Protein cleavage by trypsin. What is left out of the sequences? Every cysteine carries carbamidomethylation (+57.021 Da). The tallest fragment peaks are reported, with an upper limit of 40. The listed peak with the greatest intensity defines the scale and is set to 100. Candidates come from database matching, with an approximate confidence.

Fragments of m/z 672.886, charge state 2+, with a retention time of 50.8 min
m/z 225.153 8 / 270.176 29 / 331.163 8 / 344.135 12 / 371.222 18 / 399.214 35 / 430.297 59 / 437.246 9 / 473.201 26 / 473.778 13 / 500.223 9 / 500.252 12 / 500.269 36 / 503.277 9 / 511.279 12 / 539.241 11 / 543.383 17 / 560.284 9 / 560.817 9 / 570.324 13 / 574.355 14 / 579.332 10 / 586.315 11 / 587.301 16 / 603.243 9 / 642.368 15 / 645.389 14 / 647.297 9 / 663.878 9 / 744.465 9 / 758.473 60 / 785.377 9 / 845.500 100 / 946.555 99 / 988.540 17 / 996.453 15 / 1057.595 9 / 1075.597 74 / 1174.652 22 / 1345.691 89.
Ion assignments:
| m/z | ion |
|---|---|
| 430.30 | y4 |
| 543.38 | y5 +I |
| 758.47 | y7 +TN |
| 845.50 | y8 +S |
| 946.56 | y9 +T |
| 473.78 | y9(2+) |
| 1075.60 | y10 +E |
| 1174.65 | y11 +V |
| 270.18 | b3 +GLV |
| 399.21 | b4 +E |
| 500.27 | b5 +T |
| 587.30 | b6 +S |
| 371.22 | y7-NH3(2+) |
| 1057.60 | y10-H2O |
| 579.33 | y11-NH3(2+) |
| 785.38 | b8-NH3 |
| 663.88 | parent-H2O(2+) |
Leading candidate: GLVETSTNIGILK
Reliability: secure
Other contenders: n/a
PTMs: none
Chemical formula: C59H105N15O20
Monoisotopic mass: 1343.7660 Da
Cleavages seen: 7 of 12
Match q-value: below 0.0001
Residues whose order the peaks leave open: G1-L2, T7-N8, G10-K13